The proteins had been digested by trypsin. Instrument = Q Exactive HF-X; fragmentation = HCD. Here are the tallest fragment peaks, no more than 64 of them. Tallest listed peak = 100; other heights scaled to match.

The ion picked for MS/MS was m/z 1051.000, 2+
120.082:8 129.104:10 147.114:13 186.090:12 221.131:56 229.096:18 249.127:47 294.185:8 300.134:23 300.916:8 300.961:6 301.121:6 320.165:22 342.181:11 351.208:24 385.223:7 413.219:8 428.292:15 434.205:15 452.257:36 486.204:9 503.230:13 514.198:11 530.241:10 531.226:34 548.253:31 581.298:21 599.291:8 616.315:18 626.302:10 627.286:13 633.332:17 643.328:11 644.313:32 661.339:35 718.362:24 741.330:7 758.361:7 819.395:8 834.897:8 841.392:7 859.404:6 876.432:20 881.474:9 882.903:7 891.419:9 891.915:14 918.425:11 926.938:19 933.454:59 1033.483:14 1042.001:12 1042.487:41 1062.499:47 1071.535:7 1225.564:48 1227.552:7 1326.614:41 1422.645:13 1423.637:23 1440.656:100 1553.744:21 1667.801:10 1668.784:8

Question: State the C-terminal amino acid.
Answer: Residue: lysine (K).

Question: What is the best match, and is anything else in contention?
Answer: TFANNINTYEGGTHETGFK [0.99]

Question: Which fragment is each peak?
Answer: 147.114 -> y1, 294.185 -> y2, 351.208 -> y3, 452.257 -> y4, 581.298 -> y5, 718.362 -> y6, 933.454 -> y9, 1062.499 -> y10, 1326.614 -> y12, 1440.656 -> y13, 1553.744 -> y14, 1667.801 -> y15, 891.419 -> y16++, 926.938 -> y17++, 249.127 -> b2, 320.165 -> b3, 434.205 -> b4, 548.253 -> b5, 661.339 -> b6, 876.432 -> b8, 1225.564 -> b11, 129.104 -> y1-H2O, 1422.645 -> y13-H2O, 1423.637 -> y13-NH3, 882.903 -> y16-NH3++, 918.425 -> y17-NH3++, 530.241 -> b5-H2O, 531.226 -> b5-NH3, 643.328 -> b6-H2O, 644.313 -> b6-NH3, 758.361 -> b7-NH3, 859.404 -> b8-NH3, 221.131 -> a2, 1042.001 -> precursor-H2O++, 1042.487 -> precursor-NH3++, 186.090 -> internal AN, 229.096 -> internal NN, 300.134 -> internal ANN, 342.181 -> internal NNI, 413.219 -> internal ANNI, 120.082 -> immonium F, 891.915 -> y16++ isotope